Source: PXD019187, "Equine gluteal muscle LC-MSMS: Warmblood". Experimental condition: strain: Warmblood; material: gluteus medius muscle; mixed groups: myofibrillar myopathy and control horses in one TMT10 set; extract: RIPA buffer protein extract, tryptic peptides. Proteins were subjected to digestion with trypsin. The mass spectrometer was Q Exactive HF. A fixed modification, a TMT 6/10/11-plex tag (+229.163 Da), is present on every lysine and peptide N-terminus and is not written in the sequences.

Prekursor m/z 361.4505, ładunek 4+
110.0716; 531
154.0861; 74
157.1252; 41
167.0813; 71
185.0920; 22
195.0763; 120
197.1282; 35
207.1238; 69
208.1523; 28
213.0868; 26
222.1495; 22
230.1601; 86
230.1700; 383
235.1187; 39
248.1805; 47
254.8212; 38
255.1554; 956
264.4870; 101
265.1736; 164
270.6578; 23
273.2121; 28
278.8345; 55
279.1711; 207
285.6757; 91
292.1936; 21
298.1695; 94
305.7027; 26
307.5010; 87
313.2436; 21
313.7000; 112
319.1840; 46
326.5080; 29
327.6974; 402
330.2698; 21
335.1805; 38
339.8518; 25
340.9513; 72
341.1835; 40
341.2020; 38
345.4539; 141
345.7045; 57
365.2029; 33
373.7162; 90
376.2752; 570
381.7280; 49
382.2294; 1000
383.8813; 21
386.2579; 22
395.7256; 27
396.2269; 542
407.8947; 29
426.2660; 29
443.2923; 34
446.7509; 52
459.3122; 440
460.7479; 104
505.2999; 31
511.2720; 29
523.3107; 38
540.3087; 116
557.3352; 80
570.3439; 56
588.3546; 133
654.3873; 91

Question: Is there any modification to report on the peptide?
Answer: Yes, this peptide has oxidation on M7.

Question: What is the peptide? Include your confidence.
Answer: RGNPHEM[Oxidation]K
Estimated probability: 0.99

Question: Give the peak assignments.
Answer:
  376.2752 y1
  523.3107 y2
  443.2923 b2
  222.1495 b2++
  557.3352 b3
  279.1711 b3++
  654.3873 b4
  327.6974 b4++
  396.2269 b5++
  264.4870 b5+++
  460.7479 b6++
  307.5010 b6+++
  459.3122 y2-CH4SO
  505.2999 y2-H2O
  588.3546 y3-CH4SO
  426.2660 b2-NH3
  540.3087 b3-NH3
  270.6578 b3-NH3++
  319.1840 b4-NH3++
  345.4539 prec-CH4SO++++
  110.0716 Imm-H
  230.1700 tag ion
  345.7045 prec-CH4SO++++ isotope